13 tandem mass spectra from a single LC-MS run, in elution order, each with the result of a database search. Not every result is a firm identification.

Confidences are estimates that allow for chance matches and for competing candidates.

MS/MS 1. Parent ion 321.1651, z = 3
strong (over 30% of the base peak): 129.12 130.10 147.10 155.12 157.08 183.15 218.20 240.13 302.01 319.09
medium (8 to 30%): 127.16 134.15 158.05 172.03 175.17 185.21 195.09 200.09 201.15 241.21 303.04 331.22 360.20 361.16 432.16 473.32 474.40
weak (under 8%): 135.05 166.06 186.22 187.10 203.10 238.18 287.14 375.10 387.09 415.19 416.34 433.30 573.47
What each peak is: no assignments
Leading candidate: no confident match

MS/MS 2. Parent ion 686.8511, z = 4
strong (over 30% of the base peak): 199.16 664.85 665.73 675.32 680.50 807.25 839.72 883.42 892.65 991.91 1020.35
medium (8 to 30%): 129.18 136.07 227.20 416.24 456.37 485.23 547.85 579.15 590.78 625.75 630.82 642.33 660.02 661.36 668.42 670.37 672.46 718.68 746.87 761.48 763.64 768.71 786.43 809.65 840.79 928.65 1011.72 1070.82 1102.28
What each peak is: no assignments
Leading candidate: no reliable match

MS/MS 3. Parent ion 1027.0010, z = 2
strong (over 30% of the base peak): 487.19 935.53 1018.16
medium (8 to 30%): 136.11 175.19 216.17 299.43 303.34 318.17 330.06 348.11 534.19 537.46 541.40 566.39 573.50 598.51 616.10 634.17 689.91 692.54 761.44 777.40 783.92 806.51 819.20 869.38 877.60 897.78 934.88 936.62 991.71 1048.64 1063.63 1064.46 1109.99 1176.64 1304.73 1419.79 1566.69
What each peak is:
  175.19 y1+ +R
  935.53 y8+
  1063.63 y9+ +K
  1176.64 y10+ +L
  1304.73 y11+ +Q
  1419.79 y12+ +D
  1566.69 y13+ +F
  783.92 y13++
  991.71 y17++
  487.19 b5+
  877.60 b8+ +FDQ
  1018.16 p-H2O++
  936.62 y8+ M+1
  1064.46 y9+ M+1
Leading candidate: ALC(+57.02)AAFDQLKPENGPHER (0.99)
Calculated monoisotopic mass: 2051.9847 Da
Intensity explained: 47%
Order not fixed by the main ion series: L2-A5, P11-E17

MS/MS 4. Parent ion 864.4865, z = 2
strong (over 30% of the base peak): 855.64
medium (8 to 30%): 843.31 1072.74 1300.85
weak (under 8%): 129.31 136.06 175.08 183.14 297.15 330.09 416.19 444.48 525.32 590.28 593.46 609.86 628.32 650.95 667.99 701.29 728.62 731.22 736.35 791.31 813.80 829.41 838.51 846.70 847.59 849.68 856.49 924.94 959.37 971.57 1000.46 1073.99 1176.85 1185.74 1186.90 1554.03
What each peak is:
  175.08 y1+ +R
  416.19 y3+ +LQ
  728.62 y6+ +KLA
  843.31 y7+ +D
  971.57 y8+ +K
  1072.74 y9+ +T
  1185.74 y10+ +L
  593.46 y10++
  1300.85 y11+ +D
  650.95 y11++
  1000.46 b9+
  1554.03 b14+
  297.15 b3-H2O+
  525.32 b5-H2O+
  628.32 a6+
  855.64 p-H2O++
  1186.90 y10+ M+1
Leading candidate: EQGIDLTKDKLALQR (0.99)
Calculated monoisotopic mass: 1726.9577 Da
Intensity explained: 70%
Order not fixed by the main ion series: E1-I4, K10-A12, L13-Q14

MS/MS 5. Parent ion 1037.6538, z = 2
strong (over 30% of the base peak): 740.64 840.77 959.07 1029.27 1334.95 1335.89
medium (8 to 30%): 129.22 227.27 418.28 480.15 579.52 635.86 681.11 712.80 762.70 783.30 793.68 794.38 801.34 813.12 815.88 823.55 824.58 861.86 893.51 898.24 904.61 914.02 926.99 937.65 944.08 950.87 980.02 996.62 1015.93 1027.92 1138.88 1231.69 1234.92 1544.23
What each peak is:
  418.28 y4+
  840.77 y8+
  996.62 y10+ +GV
  1334.95 y13+ +PIQ
  824.58 y16++ +GKK
  227.27 b2+ +LL
  740.64 b7+
  950.87 b9+ +PI
  1234.92 b12+ +QGV
  1544.23 b15+ +PVL
  129.22 y1-H2O+
  823.55 y8-NH3+
  815.88 y16-H2O++
  712.80 a7+
  1335.89 y13+ M+1
Leading candidate: LLAEGKKPIQGVPVLLGITK (0.90)
Calculated monoisotopic mass: 2073.2925 Da
Intensity explained: 49%
Order not fixed by the main ion series: A3-E4, G5-K7, P8-I9, G11-V12, P13-L15, G17-K20

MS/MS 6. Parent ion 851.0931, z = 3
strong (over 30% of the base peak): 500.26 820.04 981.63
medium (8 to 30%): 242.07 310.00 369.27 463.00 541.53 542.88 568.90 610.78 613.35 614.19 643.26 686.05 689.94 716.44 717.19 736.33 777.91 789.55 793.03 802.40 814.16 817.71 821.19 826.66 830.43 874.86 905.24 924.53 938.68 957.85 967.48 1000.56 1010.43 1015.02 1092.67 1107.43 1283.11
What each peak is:
  500.26 y4+
  613.35 y5+ +L
  924.53 y8+ +PDV
  463.00 y8++
  981.63 y9+ +G
  1107.43 y21++
  242.07 b2+ +LQ
  614.19 y5+ M+1
Leading candidate: LQPTTTANQADEATQGPDVLPLDR (0.90)
Calculated monoisotopic mass: 2550.2562 Da
Intensity explained: 36%
Order not fixed by the main ion series: L1-Q2, T4-Q15, P17-V19, P21-R24

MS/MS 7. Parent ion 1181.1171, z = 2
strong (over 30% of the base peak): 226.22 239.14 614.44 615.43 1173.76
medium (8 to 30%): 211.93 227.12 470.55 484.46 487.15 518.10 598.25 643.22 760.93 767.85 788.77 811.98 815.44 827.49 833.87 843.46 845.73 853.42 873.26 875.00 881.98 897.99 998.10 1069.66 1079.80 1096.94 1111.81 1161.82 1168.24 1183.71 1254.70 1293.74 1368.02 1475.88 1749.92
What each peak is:
  614.44 y5+
  1069.66 y9+
  1183.71 y10+ +N
  1254.70 y11+ +A
  1749.92 y15+
  760.93 b13++
  239.14 b2-H2O+
  1079.80 a9+
  615.43 y5+ M+1
Leading candidate: QKLIEQFGYANPMQVPQIEK (0.90)
Calculated monoisotopic mass: 2360.2199 Da
Intensity explained: 33%
Order not fixed by the main ion series: Q1-E5, Q6-Y9, P12-M13, Q14-V15, P16-K20

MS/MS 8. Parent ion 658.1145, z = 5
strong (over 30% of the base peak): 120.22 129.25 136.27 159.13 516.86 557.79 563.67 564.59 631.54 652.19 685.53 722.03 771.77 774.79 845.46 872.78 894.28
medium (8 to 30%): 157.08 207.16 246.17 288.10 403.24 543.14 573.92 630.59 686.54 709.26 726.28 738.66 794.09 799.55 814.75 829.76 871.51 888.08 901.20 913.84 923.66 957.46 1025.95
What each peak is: no assignments
Leading candidate: no confident match

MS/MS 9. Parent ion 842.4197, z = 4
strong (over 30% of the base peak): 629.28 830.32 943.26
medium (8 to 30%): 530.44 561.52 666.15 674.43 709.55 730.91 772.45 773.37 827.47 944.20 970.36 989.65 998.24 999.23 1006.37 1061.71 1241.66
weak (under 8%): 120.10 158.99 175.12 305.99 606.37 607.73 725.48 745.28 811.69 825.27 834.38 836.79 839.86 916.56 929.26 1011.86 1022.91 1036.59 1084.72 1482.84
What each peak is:
  175.12 y1+ +R
  561.52 y5+
  674.43 y6+ +I
  811.69 y7+ +H
  772.45 y14++
  830.32 y15++ +D
  943.26 y17++ +PE
  629.28 y17+++
  709.55 y19+++ +IQ
  1241.66 b10+
  998.24 y18-H2O++
  666.15 y18-H2O+++ or y18-NH3+++
  120.10 imm(F)
Leading candidate: WFNEQKGFGFIQPEDGSKDVFVHISAVER (0.90)
Calculated monoisotopic mass: 3365.6469 Da
Intensity explained: 52%
Order not fixed by the main ion series: W1-F10, I11-Q12, P13-E14, G16-V22, S25-E28

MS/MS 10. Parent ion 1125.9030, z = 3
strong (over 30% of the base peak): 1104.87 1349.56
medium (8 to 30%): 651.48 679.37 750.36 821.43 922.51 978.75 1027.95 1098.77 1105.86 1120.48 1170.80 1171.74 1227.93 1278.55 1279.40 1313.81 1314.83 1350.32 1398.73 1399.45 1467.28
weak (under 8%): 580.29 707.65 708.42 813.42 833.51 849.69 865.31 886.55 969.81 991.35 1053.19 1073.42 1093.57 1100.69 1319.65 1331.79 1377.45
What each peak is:
  707.65 y12++
  886.55 y16++
  1170.80 y22++
  1227.93 y23++ +N
  1278.55 y24++ +T
  1313.81 y25++ +A
  1349.56 y26++ +A
  1398.73 y27++ +V
  1467.28 y28++ +H
  978.75 y28+++
  580.29 b5+
  679.37 b6+ +V
  750.36 b7+ +A
  821.43 b8+ +A
  922.51 b9+ +T
  1027.95 y29+++ or y19-NH3++
Leading candidate: (-17.03)-QIAM(+15.99)HVAATNPTALDASGVDQAVVERESNILR (0.90)
Calculated monoisotopic mass: 3374.6889 Da
Intensity explained: 40%
Order not fixed by the main ion series: Q1-M4, P11-A16, S17-D20, Q21-R32

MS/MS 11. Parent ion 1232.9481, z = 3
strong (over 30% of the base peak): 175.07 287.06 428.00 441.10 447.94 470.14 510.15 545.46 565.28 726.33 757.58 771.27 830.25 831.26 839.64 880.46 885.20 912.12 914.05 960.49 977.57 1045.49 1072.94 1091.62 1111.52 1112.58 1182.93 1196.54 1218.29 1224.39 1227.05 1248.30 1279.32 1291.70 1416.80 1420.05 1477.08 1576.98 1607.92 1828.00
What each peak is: no assignments
Leading candidate: no confident match

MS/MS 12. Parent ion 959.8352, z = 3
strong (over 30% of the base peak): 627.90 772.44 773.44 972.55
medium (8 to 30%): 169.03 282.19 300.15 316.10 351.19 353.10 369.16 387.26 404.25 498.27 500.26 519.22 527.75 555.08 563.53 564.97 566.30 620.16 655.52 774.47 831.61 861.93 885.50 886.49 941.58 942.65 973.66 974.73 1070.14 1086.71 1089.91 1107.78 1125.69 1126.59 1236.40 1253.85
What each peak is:
  404.25 y4+
  519.22 y5+ +D
  772.44 y8+ +PGV
  885.50 y9+ +L
  972.55 y10+ +S
  1253.85 y13+ +PAL
  941.58 b10+
  1125.69 b12+ +LA
  563.53 b12++
  655.52 b14++ +IA
  861.93 b18++
  566.30 b6-NH3+
  773.44 y8+ M+1
  973.66 y10+ M+1
Leading candidate: VNGQAITAADLAIAAEDPALSLPGVDEGAK (0.90)
Calculated monoisotopic mass: 2876.4767 Da
Intensity explained: 49%
Order not fixed by the main ion series: V1-D10, L11-A12, I13-A14, A15-D17, A19-L20, P23-V25, E27-K30

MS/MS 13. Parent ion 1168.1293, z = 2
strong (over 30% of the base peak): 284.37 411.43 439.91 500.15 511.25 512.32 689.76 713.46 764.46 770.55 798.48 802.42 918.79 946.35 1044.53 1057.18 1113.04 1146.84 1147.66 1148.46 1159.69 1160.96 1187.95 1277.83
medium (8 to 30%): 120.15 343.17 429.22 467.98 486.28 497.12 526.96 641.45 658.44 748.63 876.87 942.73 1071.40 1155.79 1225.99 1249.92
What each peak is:
  343.17 y3+ +PAR
  511.25 y5+ +PA
  1146.84 y12+
  1277.83 y13+ +M
  918.79 y19++
  500.15 b5+
  798.48 b9+
  120.15 imm(F)
  1147.66 y12+ M+1
Leading candidate: AISEVLGGALFMPPDLAAAPAPAR (0.80)

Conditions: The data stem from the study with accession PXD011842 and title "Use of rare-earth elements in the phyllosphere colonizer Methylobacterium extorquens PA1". Sampled organism(s): Methylorubrum extorquens PA1. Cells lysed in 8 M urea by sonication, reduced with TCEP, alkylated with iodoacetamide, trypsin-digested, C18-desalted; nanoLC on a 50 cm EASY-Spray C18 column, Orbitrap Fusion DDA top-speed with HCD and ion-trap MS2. Experimental condition: strain: PA1; material: bacterial cells. Digested with trypsin. Precursors were fragmented using HCD; instrument: Orbitrap Fusion. Fragments were measured at unit resolution, so match them within 0.5 m/z.